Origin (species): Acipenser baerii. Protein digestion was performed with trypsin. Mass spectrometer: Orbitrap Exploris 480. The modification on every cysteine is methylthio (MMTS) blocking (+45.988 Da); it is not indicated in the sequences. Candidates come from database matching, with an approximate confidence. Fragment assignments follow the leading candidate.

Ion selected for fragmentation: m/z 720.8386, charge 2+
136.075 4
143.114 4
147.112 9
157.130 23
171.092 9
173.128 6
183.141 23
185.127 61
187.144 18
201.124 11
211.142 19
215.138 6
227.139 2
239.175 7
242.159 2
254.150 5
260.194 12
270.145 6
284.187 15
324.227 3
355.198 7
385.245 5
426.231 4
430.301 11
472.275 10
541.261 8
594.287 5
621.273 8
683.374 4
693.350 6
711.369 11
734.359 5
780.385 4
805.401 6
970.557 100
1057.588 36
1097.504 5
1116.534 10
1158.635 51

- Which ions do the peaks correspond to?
  imm. Y at 136.075; y1 at 147.112; a2 at 187.144; b2 at 215.138; y2 at 260.194; y4 at 472.275; y5 at 621.273; y6 at 734.359; y7 at 805.401; y9 at 1097.504

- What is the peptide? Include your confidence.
  - TLEEYAICPDLK (very high)